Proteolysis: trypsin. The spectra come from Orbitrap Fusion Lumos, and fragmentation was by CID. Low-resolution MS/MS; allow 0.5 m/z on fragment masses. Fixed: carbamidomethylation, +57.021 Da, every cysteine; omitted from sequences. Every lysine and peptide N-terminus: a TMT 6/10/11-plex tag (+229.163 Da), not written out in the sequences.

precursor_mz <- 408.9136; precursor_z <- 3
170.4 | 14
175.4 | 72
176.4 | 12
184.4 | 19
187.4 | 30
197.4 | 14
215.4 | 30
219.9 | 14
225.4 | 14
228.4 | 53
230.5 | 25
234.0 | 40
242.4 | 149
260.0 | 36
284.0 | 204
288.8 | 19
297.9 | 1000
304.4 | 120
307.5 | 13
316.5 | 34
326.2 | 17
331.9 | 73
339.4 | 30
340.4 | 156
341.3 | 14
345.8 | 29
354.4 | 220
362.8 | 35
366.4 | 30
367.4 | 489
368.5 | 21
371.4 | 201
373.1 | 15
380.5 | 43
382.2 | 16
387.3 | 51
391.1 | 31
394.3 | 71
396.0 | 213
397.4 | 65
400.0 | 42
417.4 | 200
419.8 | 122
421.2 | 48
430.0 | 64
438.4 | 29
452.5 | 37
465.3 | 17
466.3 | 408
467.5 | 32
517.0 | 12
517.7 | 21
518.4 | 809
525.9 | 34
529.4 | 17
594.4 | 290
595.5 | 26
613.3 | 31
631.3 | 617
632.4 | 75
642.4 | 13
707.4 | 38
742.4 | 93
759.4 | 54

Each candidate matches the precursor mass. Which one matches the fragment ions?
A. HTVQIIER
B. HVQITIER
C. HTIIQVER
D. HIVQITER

It's B: HVQITIER.

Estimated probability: 0.99
Annotated peaks: y4²⁺ = 260.0 | b3²⁺ = 297.9 | y2 = 304.4 | y5²⁺ = 316.5 | a1 = 339.4 | b4²⁺ = 354.4 | b1 = 367.4 | b1 M+1 = 368.5 | y6-H2O²⁺ = 371.4 | y6²⁺ = 380.5 | b5-H2O²⁺ = 396.0 | y3 = 417.4 | y7²⁺ = 430.0 | a2 = 438.4 | b2 = 466.3 | b2 M+1 = 467.5 | y4 = 518.4 | b7²⁺ = 525.9 | b3 = 594.4 | b3 M+1 = 595.5 | y5 = 631.3 | y5 M+1 = 632.4